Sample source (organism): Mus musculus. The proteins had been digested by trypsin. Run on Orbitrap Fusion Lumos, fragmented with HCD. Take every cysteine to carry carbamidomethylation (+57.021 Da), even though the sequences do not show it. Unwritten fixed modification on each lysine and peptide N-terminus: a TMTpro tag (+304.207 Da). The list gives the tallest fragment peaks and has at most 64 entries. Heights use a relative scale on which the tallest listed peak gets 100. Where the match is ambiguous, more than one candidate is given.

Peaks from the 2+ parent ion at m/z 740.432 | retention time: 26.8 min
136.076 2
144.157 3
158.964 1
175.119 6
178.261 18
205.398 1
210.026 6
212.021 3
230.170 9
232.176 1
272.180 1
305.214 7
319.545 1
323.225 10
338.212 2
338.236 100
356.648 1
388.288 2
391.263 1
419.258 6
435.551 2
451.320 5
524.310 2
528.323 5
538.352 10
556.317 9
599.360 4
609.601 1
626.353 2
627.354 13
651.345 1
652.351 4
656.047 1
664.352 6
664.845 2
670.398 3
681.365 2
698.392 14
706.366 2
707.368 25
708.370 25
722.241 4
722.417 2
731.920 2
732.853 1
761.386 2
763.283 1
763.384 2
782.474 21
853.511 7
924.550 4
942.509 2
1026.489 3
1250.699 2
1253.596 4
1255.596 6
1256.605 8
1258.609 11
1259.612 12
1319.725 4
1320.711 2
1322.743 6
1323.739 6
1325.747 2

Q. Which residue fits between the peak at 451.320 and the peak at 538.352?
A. With a residue mass of 87.032, serine (S) matches the gap of 87.032.

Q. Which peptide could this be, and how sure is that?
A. NHAAPFSK, probability 0.99

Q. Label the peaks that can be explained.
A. 305.214 -> tag ion, 391.263 -> a1, 419.258 -> b1, 451.320 -> y1, 528.323 -> a2, 538.352 -> y2, 556.317 -> b2, 599.360 -> a3, 627.354 -> b3, 670.398 -> a4, 681.365 -> b4-NH3, 698.392 -> b4, 731.920 -> precursor-NH3 2+, 782.474 -> y4, 853.511 -> y5, 924.550 -> y6, 942.509 -> b6

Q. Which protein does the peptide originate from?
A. Heat shock protein 105 kDa (Hsph1, Q61699), residues 423 to 430; number of other genes with the same peptide: 1.